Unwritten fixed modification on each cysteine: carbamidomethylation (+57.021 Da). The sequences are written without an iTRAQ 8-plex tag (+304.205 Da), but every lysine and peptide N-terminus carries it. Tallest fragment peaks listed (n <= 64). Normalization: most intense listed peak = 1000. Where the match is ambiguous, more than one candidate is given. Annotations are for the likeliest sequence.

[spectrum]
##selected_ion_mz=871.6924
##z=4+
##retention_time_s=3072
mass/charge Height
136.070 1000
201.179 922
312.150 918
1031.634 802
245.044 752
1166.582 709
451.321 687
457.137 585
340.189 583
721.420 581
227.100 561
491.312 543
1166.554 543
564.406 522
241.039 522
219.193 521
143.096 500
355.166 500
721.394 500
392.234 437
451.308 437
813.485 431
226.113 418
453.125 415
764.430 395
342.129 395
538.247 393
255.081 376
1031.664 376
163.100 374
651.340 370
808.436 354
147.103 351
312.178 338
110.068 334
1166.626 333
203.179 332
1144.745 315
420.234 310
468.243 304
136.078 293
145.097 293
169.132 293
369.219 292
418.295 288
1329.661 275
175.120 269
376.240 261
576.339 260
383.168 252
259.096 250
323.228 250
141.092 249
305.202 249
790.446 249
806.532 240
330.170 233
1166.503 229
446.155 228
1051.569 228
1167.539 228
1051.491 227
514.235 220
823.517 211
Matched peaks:
451.321 → y1
564.406 → y2
806.532 → y4
1031.634 → y6
1144.745 → y7
491.312 → b2
721.394 → b4
808.436 → b5
1166.554 → b8
1329.661 → y21-H2O++
136.078 → imm(Y)
Top candidate: SVTESQDDYASAMPVDPEILPQELLK (0.90)
Chemical formula: C139[13C]14H247N35[15N]2O52S; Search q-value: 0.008; Neutral mass: 3482.740 Da; Stretches of unproven order: S1-V2, T3-E4, Q6-D8, Y9-I19, P21-Q22, E23-L24

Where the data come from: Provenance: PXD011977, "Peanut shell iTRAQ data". Sample source (organism): Arachis hypogaea. Protein digestion was performed with trypsin. Instrument for these spectra: TripleTOF 5600.